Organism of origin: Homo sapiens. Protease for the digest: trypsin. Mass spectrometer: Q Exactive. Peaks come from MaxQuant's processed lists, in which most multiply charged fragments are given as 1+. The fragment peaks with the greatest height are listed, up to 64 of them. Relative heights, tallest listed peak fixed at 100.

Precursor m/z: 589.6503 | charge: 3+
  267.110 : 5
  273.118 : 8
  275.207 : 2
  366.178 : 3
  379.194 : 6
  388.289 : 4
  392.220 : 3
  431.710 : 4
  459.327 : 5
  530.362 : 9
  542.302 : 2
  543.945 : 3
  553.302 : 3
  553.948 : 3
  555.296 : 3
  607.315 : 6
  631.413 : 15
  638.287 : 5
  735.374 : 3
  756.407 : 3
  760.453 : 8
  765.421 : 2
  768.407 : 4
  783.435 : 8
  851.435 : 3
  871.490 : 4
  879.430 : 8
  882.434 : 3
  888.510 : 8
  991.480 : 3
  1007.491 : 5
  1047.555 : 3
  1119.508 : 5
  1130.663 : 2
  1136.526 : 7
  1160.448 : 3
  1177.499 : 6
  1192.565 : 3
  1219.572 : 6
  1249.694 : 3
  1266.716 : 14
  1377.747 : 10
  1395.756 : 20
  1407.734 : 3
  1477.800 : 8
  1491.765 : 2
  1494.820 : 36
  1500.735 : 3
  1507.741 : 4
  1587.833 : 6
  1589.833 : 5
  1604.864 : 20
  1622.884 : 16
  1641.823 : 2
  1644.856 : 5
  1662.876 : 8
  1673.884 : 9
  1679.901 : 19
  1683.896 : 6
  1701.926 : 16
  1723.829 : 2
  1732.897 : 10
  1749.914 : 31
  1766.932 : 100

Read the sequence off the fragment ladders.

Precursor m/z 589.6503, charge 3+, neutral mass 1765.929 Da.

The y-ion series, read from the C-terminus, with a start of 19.018 (water plus a proton):
y2 275.207: +256.189 = perhaps K + K
y3 388.289: +113.082 = L/I
y4 459.327: +71.038 = A
y5 530.362: +71.035 = A
y6 631.413: +101.051 = T
y7 760.453: +129.040 = E
y8 888.510: +128.057 = Q
y? 1266.716: +378.206 = a gap that this step does not resolve
y? 1395.756: +129.040 = E
y? 1494.820: +99.064 = V
y? 1622.884: +128.064 = Q
y? 1679.901: +57.017 = G
Final y -> MH+: 87.04 = S

b series | from N-terminus | start H+ (1.007):
b? 273.118: +272.111 = a gap that this step does not resolve
b? 638.287: +365.169 = a gap that this step does not resolve
b? 879.430: +241.143 = a gap, perhaps L/I + Q
b? 1007.491: +128.061 = Q
b? 1136.526: +129.035 = E

Between the cleavages of b 638.287 and y 1266.716, by the precursor mass: 137.06 = H

That gives SGQVEH{241.143}QETAAL{256.189}; these steps do not settle the rest. Any L could be I.

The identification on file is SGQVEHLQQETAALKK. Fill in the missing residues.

The gap of 241.143 is LQ, calculated 241.143.
The gap of 256.189 is KK, calculated 256.190.
Total: 1765.932 Da calculated, 1765.929 Da from the precursor.

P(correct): 0.99
Identified fragments: [(275.207, "y2 +KK"), (388.289, "y3 +L"), (459.327, "y4 +A"), (530.362, "y5 +A"), (631.413, "y6 +T"), (760.453, "y7 +E"), (888.510, "y8 +Q"), (1266.716, "y11 +HLQ"), (1395.756, "y12 +E"), (1494.820, "y13 +V"), (1622.884, "y14 +Q"), (1679.901, "y15 +G"), (273.118, "b3 +SGQ"), (638.287, "b6 +VEH"), (879.430, "b8 +LQ"), (1007.491, "b9 +Q"), (1136.526, "b10 +E"), (871.490, "y8-17"), (1249.694, "y11-17"), (1377.747, "y12-18"), (1477.800, "y13-17"), (1604.864, "y14-18"), (1662.876, "y15-17"), (431.710, "b8-17(2+)"), (1119.508, "b10-17"), (1219.572, "b11-18"), (851.435, "a8"), (1766.932, "prec"), (267.110, "int. EH"), (366.178, "int. VEH")]